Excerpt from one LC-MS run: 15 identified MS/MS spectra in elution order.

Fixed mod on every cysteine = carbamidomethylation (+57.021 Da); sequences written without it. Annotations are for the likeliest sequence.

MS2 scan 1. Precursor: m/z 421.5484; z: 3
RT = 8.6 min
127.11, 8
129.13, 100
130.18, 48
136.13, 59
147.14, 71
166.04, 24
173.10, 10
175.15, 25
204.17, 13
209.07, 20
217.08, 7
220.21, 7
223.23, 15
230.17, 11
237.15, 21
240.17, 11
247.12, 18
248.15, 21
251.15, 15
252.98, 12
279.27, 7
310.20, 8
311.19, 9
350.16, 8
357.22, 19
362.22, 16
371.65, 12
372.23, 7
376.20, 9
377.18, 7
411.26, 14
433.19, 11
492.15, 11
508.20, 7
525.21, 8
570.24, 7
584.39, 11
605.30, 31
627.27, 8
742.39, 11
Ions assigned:
129.13  y1-H2O+
147.14  y1+
136.13  Imm-Y
248.15  y2+
362.22  b7++ or b3-NH3+
411.26  y3+
371.65  y6++
433.19  b4-NH3+
230.17  y2-H2O+
742.39  y6+
627.27  y5+
508.20  b9++
Best candidate: KIHAADSEYTK
Match confidence: high
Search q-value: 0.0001 | Observed mass: 1261.623 Da

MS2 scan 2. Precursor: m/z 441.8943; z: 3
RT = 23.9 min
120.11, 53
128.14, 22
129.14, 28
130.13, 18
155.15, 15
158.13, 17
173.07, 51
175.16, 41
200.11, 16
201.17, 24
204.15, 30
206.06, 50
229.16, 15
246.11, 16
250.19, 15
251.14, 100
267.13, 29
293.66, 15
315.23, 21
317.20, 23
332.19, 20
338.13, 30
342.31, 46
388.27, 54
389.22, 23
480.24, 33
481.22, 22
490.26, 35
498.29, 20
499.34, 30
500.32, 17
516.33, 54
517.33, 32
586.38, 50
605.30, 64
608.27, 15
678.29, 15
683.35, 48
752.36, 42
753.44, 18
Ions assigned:
388.27  y4+
516.33  y5+
175.16  y1+
480.24  b5+
338.13  b3+
499.34  y5-NH3+
267.13  b2+
317.20  y3+
315.23  y6++
498.29  y5-H2O+
158.13  y1-NH3+
246.11  y2+
229.16  y2-NH3+
608.27  b6+
678.29  b7-NH3+
Best candidate: EHAAAQSLQAAAR
Match confidence: high
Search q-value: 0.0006 | Observed mass: 1322.661 Da

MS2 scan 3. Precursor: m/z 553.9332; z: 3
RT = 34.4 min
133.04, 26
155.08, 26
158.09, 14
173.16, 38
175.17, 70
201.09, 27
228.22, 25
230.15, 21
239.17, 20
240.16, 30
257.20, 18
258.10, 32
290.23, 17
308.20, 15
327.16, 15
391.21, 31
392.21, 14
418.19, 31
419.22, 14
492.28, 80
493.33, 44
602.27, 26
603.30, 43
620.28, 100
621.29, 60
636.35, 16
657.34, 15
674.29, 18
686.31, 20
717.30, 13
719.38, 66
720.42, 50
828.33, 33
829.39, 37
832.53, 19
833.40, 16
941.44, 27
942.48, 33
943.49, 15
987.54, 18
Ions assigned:
620.28  y5+
492.28  y4+
175.17  y1+
719.38  y6+
603.30  y5-NH3+
828.33  b7+
258.10  b4++
391.21  y3+
240.16  b2-NH3+
941.44  b8+
602.27  y5-H2O+
239.17  b2-H2O+
686.31  b12++
832.53  y7+
257.20  b2+
674.29  b5+
290.23  y2+
657.34  b5-NH3+
158.09  y1-NH3+
Best candidate: KQPCCPGLVQTTDR
Match confidence: high
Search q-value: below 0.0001 | Observed mass: 1658.778 Da

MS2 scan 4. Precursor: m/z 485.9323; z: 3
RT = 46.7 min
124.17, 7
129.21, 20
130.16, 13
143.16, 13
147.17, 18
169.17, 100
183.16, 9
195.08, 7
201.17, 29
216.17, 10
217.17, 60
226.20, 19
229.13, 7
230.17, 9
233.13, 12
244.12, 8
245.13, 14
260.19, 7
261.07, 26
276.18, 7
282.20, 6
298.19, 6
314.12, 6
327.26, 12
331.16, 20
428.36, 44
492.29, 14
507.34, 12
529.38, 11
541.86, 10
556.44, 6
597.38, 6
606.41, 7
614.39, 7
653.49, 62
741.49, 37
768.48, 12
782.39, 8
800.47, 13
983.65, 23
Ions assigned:
653.49  y6+
217.17  a2+
428.36  y4+
983.65  y9+
129.21  y1-H2O+
331.16  y3+
147.17  y1+
492.29  y9++
245.13  b2+
327.26  y6++
768.48  y7+
541.86  y10++
260.19  y2+
606.41  y11++
597.38  y11-H2O++
556.44  y5+
Best candidate: LMEVSQDPKPAIK
Match confidence: high
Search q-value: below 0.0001 | Observed mass: 1454.775 Da

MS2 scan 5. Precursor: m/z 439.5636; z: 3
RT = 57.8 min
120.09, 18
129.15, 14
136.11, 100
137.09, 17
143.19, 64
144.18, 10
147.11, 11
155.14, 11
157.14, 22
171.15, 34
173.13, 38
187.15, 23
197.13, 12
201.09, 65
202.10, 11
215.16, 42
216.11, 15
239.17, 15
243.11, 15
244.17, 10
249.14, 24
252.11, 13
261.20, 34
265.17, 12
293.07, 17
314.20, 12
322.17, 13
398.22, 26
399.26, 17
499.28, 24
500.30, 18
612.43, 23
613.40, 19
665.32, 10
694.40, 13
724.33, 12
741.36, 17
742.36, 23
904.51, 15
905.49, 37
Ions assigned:
136.11  Imm-Y
143.19  a2+
261.20  y2+
171.15  b2+
398.22  y3+
499.28  y4+
612.43  y5+
741.36  y6+
904.51  y7+
243.11  y2-H2O+
129.15  y1-H2O+
147.11  y1+
Best candidate: VAELYELTHNK
Match confidence: high
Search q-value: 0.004 | Observed mass: 1315.669 Da

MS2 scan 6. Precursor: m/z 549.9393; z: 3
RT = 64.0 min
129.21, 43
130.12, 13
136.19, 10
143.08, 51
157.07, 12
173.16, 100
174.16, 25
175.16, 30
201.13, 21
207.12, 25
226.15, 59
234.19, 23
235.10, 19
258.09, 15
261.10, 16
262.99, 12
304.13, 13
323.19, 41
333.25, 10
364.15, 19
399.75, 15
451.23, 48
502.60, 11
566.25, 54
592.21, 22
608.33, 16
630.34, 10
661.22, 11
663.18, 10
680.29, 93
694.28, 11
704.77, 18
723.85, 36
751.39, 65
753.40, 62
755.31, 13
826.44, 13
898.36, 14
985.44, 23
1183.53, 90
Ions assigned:
680.29  y5+
1183.53  y10+
751.39  y6+
753.40  y13++
226.15  y3++
566.25  y4+
143.08  b2+
451.23  y3+
323.19  b7-H2O++
175.16  y1+
985.44  y8+
592.21  y10++
704.77  y12++
898.36  y7+
304.13  y2+
157.07  y1-H2O+
502.60  y13+++
Best candidate: AAPPKPTSFANDFER
Match confidence: high
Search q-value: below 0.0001 | Observed mass: 1646.796 Da

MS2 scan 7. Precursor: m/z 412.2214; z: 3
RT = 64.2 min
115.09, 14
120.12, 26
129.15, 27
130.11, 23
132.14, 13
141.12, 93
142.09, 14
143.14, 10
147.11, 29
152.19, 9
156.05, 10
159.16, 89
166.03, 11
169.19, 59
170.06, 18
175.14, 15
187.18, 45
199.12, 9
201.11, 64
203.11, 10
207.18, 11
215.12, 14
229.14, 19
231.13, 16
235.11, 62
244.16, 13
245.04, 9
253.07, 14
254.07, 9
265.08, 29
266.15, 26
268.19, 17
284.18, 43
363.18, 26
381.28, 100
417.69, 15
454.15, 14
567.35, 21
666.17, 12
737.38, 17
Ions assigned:
381.28  y3+
159.16  Imm-W
201.11  b4++
187.18  b2+
284.18  y2+
147.11  y1+
129.15  y1-H2O+
567.35  y4+
737.38  y6+
417.69  y7++
Best candidate: ADLTPAVWPHK
Match confidence: high
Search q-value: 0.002 | Observed mass: 1233.642 Da

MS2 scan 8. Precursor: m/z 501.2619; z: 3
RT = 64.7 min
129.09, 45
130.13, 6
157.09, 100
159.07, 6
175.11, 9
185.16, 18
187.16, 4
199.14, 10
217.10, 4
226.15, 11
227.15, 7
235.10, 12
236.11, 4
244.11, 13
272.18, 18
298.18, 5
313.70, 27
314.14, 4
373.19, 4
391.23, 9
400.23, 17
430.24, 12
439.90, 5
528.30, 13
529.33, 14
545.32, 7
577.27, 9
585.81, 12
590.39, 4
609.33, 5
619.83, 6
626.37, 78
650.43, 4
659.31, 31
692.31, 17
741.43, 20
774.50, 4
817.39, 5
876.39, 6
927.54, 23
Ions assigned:
157.09  y1-H2O+ or a2+
626.37  y5+
659.31  y10++
313.70  y5++
927.54  y7+
741.43  y6+
185.16  b2+
272.18  y2+
400.23  y3+
529.33  y4+
528.30  y8++
585.81  y9++
175.11  y1+
577.27  y9-NH3++ or y9-H2O++
391.23  y9+++
876.39  b7+
159.07  Imm-W
439.90  y10+++
609.33  y5-NH3+
650.43  y10-H2O++
Best candidate: AIFDKWDPEKPR
Match confidence: high
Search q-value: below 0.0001 | Observed mass: 1500.764 Da

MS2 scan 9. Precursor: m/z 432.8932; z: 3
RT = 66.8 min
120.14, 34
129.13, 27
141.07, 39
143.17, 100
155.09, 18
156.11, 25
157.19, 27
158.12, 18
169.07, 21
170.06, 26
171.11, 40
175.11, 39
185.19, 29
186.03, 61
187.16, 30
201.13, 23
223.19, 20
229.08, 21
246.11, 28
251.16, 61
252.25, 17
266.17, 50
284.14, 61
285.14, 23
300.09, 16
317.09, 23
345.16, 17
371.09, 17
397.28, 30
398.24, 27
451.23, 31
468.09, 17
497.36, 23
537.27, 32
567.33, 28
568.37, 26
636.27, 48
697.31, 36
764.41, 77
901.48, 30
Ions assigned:
186.03  b2+
284.14  y2+
266.17  y2-H2O+ or y7+++
397.28  y3+
567.33  y5+
129.13  y1-H2O+
317.09  b3+
169.07  b2-NH3+
300.09  b3-NH3+
Best candidate: ANMNAVEAVLHK
Match confidence: high
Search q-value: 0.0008 | Observed mass: 1295.658 Da

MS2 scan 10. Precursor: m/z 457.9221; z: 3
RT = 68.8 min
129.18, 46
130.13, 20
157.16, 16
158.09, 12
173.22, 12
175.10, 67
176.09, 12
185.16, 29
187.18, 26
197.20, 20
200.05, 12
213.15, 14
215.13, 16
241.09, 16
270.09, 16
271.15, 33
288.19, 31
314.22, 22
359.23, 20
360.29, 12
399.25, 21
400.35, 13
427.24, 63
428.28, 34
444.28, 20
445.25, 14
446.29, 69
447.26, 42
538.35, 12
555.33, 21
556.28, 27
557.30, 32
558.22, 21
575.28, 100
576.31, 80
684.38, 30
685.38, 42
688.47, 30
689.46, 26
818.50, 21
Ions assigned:
575.28  y5+
446.29  y4+
175.10  y1+
427.24  b5+
129.18  b3++
271.15  y2-NH3+
288.19  y2+
688.47  y6+
684.38  b7+
314.22  b4+
399.25  b8++ or a5+
555.33  b6+
359.23  y3+
157.16  y1-H2O+
538.35  b6-NH3+
200.05  b2+
Best candidate: KAGGIQEIESAIR
Match confidence: high
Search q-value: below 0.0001 | Observed mass: 1370.744 Da

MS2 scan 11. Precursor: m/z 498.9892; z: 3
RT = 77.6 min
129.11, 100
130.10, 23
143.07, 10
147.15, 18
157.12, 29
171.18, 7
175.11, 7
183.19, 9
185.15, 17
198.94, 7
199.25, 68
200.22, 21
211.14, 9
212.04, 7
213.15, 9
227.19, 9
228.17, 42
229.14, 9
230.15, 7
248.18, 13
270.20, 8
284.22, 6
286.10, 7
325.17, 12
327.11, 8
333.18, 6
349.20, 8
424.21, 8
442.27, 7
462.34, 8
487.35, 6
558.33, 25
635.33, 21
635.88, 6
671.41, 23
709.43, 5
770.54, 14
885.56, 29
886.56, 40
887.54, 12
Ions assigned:
129.11  y1-H2O+
199.25  a2+
885.56  y8+
635.33  y12++
147.15  y1+
770.54  y7-H2O+
248.18  y2+
227.19  b2+
349.20  y3+
462.34  y4+
175.11  y3++
284.22  b3+
Best candidate: IIGVVKPNLVLTTK
Match confidence: high
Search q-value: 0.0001 | Observed mass: 1493.946 Da

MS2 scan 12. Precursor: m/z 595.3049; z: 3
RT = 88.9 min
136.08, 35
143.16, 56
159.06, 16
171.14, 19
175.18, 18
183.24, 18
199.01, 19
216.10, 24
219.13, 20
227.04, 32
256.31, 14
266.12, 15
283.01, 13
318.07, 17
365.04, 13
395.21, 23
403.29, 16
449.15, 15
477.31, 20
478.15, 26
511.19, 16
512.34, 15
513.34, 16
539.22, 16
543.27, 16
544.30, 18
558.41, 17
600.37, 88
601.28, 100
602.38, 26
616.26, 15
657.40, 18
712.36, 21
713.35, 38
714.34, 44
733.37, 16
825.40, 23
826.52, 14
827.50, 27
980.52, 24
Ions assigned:
713.35  b7+
395.21  b4-NH3+
825.40  y8+
175.18  y1+
159.06  y3++
511.19  y5+
266.12  b3-NH3+
826.52  y8+ iso1
256.31  y5++
283.01  b3+
Best candidate: QGPELTSFVNSIGHAAR
Match confidence: fairly high
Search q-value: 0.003 | Observed mass: 1782.893 Da

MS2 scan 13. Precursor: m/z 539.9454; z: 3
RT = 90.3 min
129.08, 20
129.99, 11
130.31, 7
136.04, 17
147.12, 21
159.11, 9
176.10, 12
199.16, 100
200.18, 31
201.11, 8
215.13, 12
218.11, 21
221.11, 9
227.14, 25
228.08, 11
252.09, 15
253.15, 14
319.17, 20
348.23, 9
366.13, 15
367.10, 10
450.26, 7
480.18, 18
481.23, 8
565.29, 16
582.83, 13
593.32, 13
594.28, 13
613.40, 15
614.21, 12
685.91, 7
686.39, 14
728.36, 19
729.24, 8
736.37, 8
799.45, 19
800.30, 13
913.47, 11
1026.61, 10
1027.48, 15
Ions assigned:
199.16  a2+
227.14  b2+
218.11  y2+
147.12  y1+
129.08  y1-H2O+
319.17  y3+
728.36  y6+
799.45  y7+
136.04  Imm-Y
613.40  y5+
1026.61  y9+
729.24  y6+ iso1
736.37  b13++
450.26  y4+
Best candidate: LILDHNIADYMTAK
Match confidence: high
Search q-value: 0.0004 | Observed mass: 1616.814 Da

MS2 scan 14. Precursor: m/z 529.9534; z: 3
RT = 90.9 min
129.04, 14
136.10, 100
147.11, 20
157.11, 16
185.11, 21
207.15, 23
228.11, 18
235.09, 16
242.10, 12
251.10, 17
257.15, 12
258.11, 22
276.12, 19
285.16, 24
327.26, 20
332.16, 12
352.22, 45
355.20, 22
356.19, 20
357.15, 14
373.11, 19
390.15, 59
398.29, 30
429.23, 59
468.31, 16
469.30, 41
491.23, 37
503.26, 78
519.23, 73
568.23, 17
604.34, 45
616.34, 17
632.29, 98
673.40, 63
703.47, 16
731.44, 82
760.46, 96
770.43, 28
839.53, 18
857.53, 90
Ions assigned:
136.10  Imm-Y
632.29  b5+
760.46  y7+
857.53  y8+
731.44  b6+
503.26  y4+
519.23  b4+
673.40  y6+
429.23  y8++
390.15  y3+
604.34  y11++
207.15  a2+
258.11  y2-H2O+
147.11  y1+
276.12  y2+
373.11  y3-NH3+
616.34  y5+
235.09  b2+
129.04  y1-H2O+
Best candidate: YAFHLVPSGILNEK
Match confidence: high
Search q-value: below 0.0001 | Observed mass: 1586.838 Da

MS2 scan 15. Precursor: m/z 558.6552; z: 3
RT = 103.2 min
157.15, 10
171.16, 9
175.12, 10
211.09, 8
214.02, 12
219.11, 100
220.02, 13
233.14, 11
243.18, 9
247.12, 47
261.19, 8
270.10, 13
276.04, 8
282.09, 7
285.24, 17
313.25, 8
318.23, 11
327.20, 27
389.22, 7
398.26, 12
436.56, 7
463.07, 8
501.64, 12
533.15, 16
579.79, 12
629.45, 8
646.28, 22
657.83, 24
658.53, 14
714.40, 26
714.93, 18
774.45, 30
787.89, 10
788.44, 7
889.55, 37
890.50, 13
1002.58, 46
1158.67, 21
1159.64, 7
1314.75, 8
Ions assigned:
219.11  a2+
247.12  b2+
1002.58  y8+
889.55  y7+
774.45  y6+
714.40  y13++
657.83  y12++
646.28  y5+
1158.67  y10+
533.15  y4+
890.50  y7+ iso1
579.79  y10++
501.64  y8++
175.12  y1+
787.89  y14++
157.15  y1-H2O+
629.45  y11++
1314.75  y12+
276.04  y2+
389.22  a4+
1159.64  y10+ iso1
Best candidate: VFLGVGVLDKLEQTR
Match confidence: high
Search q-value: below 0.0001 | Observed mass: 1672.944 Da

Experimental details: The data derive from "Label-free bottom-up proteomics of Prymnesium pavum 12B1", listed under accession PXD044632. Sample from Prymnesium parvum. Sample details: strain: 12B1; material: lyophilized cell pellet; extract: tryptic peptides (urea/SDS lysate). Protein digestion was performed with trypsin. Acquisition: HCD on Orbitrap Fusion. Fragment masses are of low resolution, good to about 0.5 m/z.